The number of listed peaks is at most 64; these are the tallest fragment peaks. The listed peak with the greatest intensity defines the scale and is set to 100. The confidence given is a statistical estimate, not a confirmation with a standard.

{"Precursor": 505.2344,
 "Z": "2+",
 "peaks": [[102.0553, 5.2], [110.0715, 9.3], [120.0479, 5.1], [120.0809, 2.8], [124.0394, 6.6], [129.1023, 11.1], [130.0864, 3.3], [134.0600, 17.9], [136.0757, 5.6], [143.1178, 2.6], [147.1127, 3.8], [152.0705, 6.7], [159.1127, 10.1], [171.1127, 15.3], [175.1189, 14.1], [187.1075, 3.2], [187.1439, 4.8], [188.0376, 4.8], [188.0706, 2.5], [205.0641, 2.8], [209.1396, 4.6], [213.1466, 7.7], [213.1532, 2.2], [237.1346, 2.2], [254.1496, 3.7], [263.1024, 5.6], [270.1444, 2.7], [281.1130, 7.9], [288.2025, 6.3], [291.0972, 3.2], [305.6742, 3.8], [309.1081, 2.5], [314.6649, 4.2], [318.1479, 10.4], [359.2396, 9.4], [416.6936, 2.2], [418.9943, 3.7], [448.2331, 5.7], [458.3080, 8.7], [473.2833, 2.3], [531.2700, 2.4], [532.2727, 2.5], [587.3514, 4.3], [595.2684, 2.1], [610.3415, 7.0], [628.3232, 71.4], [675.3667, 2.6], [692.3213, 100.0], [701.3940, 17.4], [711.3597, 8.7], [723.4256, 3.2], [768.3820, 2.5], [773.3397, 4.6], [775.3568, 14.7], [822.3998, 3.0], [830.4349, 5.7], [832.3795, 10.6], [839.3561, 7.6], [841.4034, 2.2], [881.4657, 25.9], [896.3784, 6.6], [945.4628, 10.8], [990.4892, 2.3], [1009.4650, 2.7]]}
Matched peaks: 175.1189 is y1 | 288.2025 is y2 | 448.2331 is y3 | 595.2684 is y4 | 692.3213 is y5 | 839.3561 is y6 | 896.3784 is y7 | 171.1127 is b2 | 318.1479 is b3 | 531.2700 is y4-64 | 628.3232 is y5-64 | 775.3568 is y6-64 | 832.3795 is y7-64 | 254.1496 is b3-64 | 143.1178 is a2 | 1009.4650 is precursor
Candidate sequences:
* LGM[Oxidation]PM[Oxidation]C[Carbamidomethyl]LR 99%
Mass error: -1.2 ppm
Bonds covered: 7 of 7
From protein: Guanine nucleotide-binding protein subunit beta-like protein 1 (GNB1L, Q9BYB4)
Protein's organism: Homo sapiens
Precursor neutral mass: 1008.454 Da
Stretches of unproven order: none

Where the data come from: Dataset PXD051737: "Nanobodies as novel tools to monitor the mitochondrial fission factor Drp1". The sample originates from Homo sapiens. Recorded for this sample: strain: U2OS; material: cell lysate pull-down (bound fraction); extract: nanotrap immunoprecipitation. Cleavage enzyme: trypsin. Note that the instrument was Q Exactive HF. These are deconvoluted peaks, so an ion of higher charge, the precursor included, can appear at its 1+ m/z.